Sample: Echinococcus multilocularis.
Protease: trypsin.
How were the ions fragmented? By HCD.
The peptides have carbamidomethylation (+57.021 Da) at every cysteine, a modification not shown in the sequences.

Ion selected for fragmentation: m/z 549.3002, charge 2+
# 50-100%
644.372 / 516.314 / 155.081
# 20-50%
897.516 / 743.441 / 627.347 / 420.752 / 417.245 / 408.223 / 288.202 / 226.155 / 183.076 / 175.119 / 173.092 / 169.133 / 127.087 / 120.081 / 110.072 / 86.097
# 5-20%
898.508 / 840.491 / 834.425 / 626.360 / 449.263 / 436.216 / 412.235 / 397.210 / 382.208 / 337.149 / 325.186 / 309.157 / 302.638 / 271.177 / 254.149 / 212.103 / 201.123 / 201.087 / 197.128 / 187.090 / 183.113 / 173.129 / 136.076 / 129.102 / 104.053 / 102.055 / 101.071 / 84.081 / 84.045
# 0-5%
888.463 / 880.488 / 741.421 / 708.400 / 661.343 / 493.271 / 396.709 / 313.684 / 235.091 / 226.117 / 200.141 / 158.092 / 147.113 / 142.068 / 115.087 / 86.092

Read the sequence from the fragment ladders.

The uncharged mass of the precursor at m/z 549.3002 (2+) is 1096.586 Da.

y series read C-terminus first; origin at water plus a proton (19.018):
y1 175.119: +156.101 = R
y2 288.202: +113.083 = L/I
y3 417.245: +129.043 = E
y4 516.314: +99.069 = V
y5 644.372: +128.058 = Q
y6 743.441: +99.069 = V
y7 840.491: +97.050 = P
y8 897.516: +57.025 = G
From the last y ion to the intact peptide (MH+): 200.08 = a gap that fits A + E (order open)

What the steps support is [200.08]GPVQVELR; they leave the rest open. Mass does not tell L from I, so L stands for either.

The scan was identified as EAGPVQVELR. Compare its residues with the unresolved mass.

200.08 Da is EA, whose residues add up to 200.080.
Whole peptide: calculated 1096.588 Da, measured 1096.586.

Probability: 0.99
Peak labels:
- y1, 175.12
- y2, 288.20
- y3, 417.25
- y4, 516.31
- y5, 644.37
- y6, 743.44
- y7, 840.49
- y7²⁺, 420.75
- y8, 897.52
- y8²⁺, 449.26
- b2, 201.09
- y1-NH3, 158.09
- y2-NH3, 271.18
- y5-H2O, 626.36
- y5-NH3, 627.35
- y5-H2O²⁺, 313.68
- y7-NH3²⁺, 412.24
- y8-NH3, 880.49
- b2-H2O, 183.08
- b4-H2O, 337.15
- b5-H2O, 436.22
- a1, 102.06
- a2, 173.09
- int. GP-CO, 127.09
- int. GP, 155.08
- int. PV-CO, 169.13
- int. PV, 197.13
- int. AGP, 226.12
- int. GPV, 254.15
- int. PVQ, 325.19
- int. GPVQ, 382.21
- immonium E-H2O, 84.05
- immonium L/I, 86.10
- immonium Q, 101.07